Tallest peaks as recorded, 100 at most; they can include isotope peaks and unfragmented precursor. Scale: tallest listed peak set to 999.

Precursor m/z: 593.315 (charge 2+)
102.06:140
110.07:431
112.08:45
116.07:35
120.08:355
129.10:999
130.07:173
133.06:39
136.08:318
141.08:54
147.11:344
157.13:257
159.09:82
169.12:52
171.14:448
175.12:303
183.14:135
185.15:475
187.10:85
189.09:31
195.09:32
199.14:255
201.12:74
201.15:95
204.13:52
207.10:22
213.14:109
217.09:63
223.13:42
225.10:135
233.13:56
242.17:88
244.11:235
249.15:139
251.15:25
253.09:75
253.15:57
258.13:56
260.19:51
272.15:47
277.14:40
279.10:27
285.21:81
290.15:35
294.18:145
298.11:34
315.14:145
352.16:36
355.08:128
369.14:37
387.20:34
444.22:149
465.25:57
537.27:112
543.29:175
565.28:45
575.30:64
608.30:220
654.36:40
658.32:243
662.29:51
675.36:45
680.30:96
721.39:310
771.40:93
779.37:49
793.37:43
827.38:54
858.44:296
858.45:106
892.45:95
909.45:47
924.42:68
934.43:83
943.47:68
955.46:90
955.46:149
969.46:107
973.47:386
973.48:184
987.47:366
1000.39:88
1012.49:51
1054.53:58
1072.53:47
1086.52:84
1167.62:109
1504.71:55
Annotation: {"294.18": "y_2", "537.27": "y_4", "608.30": "y_5", "721.39": "y_6", "858.45": "y_7", "973.47": "y_8", "465.25": "b_4", "892.45": "b_8", "955.46": "y_8-18", "1054.53": "y_9-18", "352.16": "internal VN[Deamidated]H", "102.06": "E immonium", "110.07": "H immonium", "120.08": "F immonium"}
Rank 1: LVN[Deamidated]HLANEFK
Reliability: very strong
Mods: deamidation on N3 | Formula: C54H84N14O16 | Theoretical neutral mass: 1184.6190 Da | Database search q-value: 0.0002 | Precursor neutral mass: 1184.615 Da

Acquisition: Digestion was done with trypsin.